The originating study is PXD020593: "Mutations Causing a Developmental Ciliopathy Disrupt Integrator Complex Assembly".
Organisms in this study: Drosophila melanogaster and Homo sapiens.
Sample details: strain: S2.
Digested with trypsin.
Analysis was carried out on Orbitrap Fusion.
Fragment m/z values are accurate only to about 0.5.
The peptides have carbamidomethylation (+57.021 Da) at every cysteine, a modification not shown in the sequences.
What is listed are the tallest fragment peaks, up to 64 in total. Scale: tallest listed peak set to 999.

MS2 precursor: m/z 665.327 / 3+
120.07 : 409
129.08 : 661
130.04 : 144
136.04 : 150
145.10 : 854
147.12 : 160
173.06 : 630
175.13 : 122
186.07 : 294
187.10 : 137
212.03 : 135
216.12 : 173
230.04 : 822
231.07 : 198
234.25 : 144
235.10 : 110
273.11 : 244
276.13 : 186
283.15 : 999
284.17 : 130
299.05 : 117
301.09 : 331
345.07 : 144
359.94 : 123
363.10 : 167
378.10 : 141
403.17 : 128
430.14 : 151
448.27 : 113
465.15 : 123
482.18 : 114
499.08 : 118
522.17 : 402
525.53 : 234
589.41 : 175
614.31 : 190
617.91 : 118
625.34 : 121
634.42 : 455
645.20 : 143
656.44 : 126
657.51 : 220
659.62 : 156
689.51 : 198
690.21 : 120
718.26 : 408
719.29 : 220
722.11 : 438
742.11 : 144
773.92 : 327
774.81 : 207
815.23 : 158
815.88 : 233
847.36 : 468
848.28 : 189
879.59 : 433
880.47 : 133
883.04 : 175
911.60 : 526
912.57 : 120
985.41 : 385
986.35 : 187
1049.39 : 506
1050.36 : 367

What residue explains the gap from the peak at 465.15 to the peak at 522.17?
The spacing comes out at 57.02. That corresponds to glycine (G), residue mass 57.02.

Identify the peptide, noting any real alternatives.
* TAGAFSQPGKPSM(+15.99)PVGSGSSK - 99%

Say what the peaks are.
| m/z | ion |
|---|---|
| 147.12 | y1 |
| 378.10 | y4 |
| 465.15 | y5 |
| 522.17 | y6 |
| 718.26 | y8 |
| 1049.39 | y11 |
| 525.53 | y11(2+) |
| 589.41 | y12(2+) |
| 617.91 | y13(2+) |
| 773.92 | y16(2+) |
| 847.36 | y17(2+) |
| 883.04 | y18(2+) |
| 911.60 | y19(2+) |
| 173.06 | b2 |
| 230.04 | b3 |
| 301.09 | b4 |
| 129.08 | y1-18 |
| 216.12 | y2-18 |
| 212.03 | b3-18 |
| 430.14 | b5-18 |
| 645.20 | b7-18 |
| 145.10 | a2 |
| 273.11 | a4 |
| 120.07 | immonium F |
| 719.29 | y8 iso1 |
| 1050.36 | y11 iso1 |

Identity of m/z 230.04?
The peak at m/z 230.04 comes from b3, that is, the first 3 residues (TAG), charge 1+.

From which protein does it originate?
Transcription initiation factor TFIID subunit 1 (Taf1, P51123, Drosophila melanogaster), residues 455 to 475; it is shared, with other genes numbering 1.

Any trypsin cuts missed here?
No.

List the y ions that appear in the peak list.
y1, y4, y5, y6, y8, y11, y12, y13, y16, y17, y18 and y19.